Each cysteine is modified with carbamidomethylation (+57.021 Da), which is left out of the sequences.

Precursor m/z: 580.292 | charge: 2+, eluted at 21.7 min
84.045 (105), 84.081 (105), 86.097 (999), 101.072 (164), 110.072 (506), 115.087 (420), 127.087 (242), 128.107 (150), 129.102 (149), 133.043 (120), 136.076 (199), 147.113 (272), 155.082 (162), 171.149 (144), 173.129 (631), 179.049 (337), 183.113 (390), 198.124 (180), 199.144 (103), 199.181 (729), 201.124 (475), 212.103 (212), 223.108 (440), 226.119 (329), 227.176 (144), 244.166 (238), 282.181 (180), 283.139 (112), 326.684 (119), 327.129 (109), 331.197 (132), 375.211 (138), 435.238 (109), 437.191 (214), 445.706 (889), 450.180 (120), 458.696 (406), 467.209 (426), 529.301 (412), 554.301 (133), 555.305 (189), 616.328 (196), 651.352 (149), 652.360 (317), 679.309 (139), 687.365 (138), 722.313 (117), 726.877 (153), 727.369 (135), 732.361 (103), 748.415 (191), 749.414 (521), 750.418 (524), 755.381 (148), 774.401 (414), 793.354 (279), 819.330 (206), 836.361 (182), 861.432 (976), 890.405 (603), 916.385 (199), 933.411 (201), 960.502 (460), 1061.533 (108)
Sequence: ILPNDECK[Carbamyl]K
How sure: medium
Close rivals: nothing close
Peak labels:
147.113,y1 +K
722.313,y5
836.361,y6 +N
933.411,y7 +P
467.209,y7^2
227.176,b2 +IL
129.102,y1-18
819.330,y6-17
916.385,y7-17
458.696,y7-17^2
199.181,a2
327.129,PND internal
84.045,Imm-E-18
84.081,Imm-K-17
86.097,Imm-L/I
133.043,Imm-C(cam)

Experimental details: The biological material was derived from Homo sapiens. Experimental condition: material: saliva. The proteins underwent trypsin digestion. Acquired on Q Exactive with HCD.